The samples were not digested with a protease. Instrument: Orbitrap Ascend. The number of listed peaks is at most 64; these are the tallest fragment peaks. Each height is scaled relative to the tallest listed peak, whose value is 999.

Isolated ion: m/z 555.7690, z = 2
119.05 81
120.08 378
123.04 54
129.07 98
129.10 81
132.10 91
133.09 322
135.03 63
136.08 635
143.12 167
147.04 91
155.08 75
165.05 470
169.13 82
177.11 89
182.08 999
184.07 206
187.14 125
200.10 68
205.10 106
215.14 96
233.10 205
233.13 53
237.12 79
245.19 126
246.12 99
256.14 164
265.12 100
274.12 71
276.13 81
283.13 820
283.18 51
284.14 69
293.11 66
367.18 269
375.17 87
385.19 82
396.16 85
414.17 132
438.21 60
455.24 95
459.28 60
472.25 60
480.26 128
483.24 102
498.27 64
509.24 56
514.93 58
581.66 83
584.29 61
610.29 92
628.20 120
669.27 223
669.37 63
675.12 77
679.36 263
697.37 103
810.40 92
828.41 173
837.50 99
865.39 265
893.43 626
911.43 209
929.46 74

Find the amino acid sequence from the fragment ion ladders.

Precursor m/z 555.7690, charge 2+, neutral mass 1109.523 Da.

The y ladder begins at 19.018 (water plus a proton) and is read from the C-terminus:
y1 182.08: +163.06 = Y
y2 283.13: +101.05 = T
y3 414.17: +131.04 = M
y(n) 911.43: +497.26 = an open gap
Step from the last y ion to MH+: 199.10 = tentatively A + Q, order unknown

b ions: N-terminus first, starting mass one proton (1.007):
b(n) 129.07: +128.06 = tentatively Q, or A + G, order unknown
b(n) 200.10: +71.03 = A
b(n) 483.24: +283.14 = tentatively P + W, order unknown
b(n) 584.29: +101.05 = T
b(n) 697.37: +113.08 = L/I
b(n) 828.41: +131.04 = M
b(n) 929.46: +101.05 = T
Delta mass, final b ion to full peptide (MH+ minus water): 163.06 = Y

These singly charged ions give only part of the sequence: <gap 128.06>A<gap 283.14>TLMTY. Leu and Ile weigh the same, so both are written L.

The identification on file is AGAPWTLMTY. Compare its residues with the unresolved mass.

AG accounts for the 128.06 gap (calc. 128.059).
PW accounts for the 283.14 gap (calc. 283.132).
Calculated mass 1109.522 Da; observed 1109.523 Da.

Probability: 0.99
Labelled peaks: 182.08 is y1 | 283.13 is y2 | 136.08 is Y immonium | 893.43 is y7-H2O | 367.18 is internal PWT-H2O | 679.36 is b7-H2O | 911.43 is y7 | 233.10 is internal MT | 828.41 is b8 | 256.14 is internal PW-CO | 414.17 is y3 | 187.14 is internal TL-CO | 205.10 is internal MT-CO | 697.37 is b7 | 483.24 is b5 | 265.12 is y2-H2O | 129.07 is b2 | 215.14 is internal TL | 455.24 is a5 | 810.40 is b8-H2O | 610.29 is y5-H2O | 396.16 is y3-H2O | 385.19 is internal PWT | 929.46 is b9 | 284.14 is internal PW | 200.10 is b3 | 498.27 is internal PWTL | 669.37 is a7 | 584.29 is b6 | 509.24 is y4-H2O